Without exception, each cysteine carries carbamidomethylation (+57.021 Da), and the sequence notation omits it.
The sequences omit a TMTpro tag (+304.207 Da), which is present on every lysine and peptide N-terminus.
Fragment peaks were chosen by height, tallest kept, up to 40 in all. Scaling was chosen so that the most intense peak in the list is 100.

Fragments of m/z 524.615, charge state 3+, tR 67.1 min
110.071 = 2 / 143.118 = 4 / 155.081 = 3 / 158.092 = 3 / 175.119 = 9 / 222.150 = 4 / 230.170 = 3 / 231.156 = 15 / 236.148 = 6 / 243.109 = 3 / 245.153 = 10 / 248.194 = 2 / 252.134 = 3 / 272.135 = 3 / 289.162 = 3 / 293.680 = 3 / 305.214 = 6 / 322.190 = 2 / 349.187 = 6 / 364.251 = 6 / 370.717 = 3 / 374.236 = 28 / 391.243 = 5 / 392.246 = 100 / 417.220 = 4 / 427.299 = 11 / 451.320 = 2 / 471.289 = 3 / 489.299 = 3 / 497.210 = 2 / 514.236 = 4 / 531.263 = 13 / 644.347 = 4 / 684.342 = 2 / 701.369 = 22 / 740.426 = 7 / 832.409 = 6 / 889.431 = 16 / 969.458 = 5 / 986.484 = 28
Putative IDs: {"SPPPGMGLNQNR": "secure"}
Modifications: only the fixed ones | Elemental formula: C60[13C]7H111N19[15N]2O20S | Calculated monoisotopic mass: 1570.8211 Da | Bond coverage: 11 of 11 | Taxon: Homo sapiens | Precursor neutral mass: 1570.823 Da | Residues whose order the peaks leave open: none
Ions assigned: 155.081 internal PG, 158.092 y1-NH3, 175.119 y1, 243.109 internal NQ, 252.134 internal PPG, 272.135 y2-NH3, 289.162 y2, 305.214 cleaved tag, 349.187 internal PPPG, 364.251 a1, 392.246 b1, 417.220 y3, 471.289 b2-H2O, 489.299 b2, 514.236 y4-NH3, 531.263 y4, 644.347 y5, 684.342 y6-NH3, 701.369 y6, 740.426 b5, 832.409 y7, 889.431 y8, 969.458 y9-NH3, 986.484 y9

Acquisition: Source species: Homo sapiens. Digestion enzyme: trypsin. Spectra from Orbitrap Exploris 480, fragmentation method HCD.